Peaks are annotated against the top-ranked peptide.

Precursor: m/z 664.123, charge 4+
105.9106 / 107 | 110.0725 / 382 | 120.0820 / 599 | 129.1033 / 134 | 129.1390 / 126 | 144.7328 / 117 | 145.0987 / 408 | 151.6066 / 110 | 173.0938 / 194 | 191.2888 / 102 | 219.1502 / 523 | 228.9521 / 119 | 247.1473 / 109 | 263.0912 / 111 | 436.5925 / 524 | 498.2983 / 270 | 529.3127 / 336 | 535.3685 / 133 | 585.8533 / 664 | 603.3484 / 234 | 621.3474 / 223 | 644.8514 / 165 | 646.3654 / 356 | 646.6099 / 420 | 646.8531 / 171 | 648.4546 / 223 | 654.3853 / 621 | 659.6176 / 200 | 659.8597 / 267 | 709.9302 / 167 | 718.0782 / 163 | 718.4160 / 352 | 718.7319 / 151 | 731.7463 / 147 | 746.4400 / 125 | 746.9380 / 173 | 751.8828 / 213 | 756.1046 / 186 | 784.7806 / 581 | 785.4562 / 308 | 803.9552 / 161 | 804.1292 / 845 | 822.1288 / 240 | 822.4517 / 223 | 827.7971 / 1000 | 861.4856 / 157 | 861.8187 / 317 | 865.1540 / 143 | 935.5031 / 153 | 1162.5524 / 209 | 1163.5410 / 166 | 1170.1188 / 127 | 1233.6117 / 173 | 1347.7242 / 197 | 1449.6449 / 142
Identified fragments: 110.0725 [Imm-H], 120.0820 [Imm-F], 145.0987 [a(2)], 173.0938 [b(2)], 436.5925 [y(11) 3+], 529.3127 [y(9) 2+], 585.8533 [y(10) 2+], 646.3654 [y(22) 4+], 654.3853 [y(11) 2+], 659.6176 [precursor-H2O 4+], 659.8597 [precursor-NH3 4+], 718.0782 [y(18) 3+], 718.4160 [y(18) 3+ isotope], 746.4400 [y(13) 2+], 746.9380 [y(13) 2+ isotope], 784.7806 [y(20) 3+], 803.9552 [y(14) 2+], 827.7971 [y(21) 3+], 861.4856 [y(22) 3+], 861.8187 [y(22) 3+ isotope], 1233.6117 [b(11)]
Best hit: ATESIFRELDAIHLSDLLVQARR
Certainty: 90%
PTMs: none
Molecular formula: C116H193N35O36
Theoretical neutral mass: 2652.4347 Da
Matched intensity: 53%
Source protein: Rrf2 family transcriptional regulator (C3Y92_13390, A0A4P6HLX2)
Residues: 114-136
Precursor neutral mass: 2652.463 Da
Order not fixed by the main ion series: S4-I5, F6-L9, S15-R23

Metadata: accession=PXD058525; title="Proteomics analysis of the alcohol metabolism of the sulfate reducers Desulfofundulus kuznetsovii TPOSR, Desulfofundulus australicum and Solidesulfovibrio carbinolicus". Sample conditions: material: cells; genotype: wild type; treatment: electron donor: ethanol; dose: 20 mM; medium: sulfate basal medium with cobalt and vitamin B12; time: mid-exponential phase. Proteins were cut into peptides with trypsin. Acquired on Orbitrap Exploris 480 with HCD.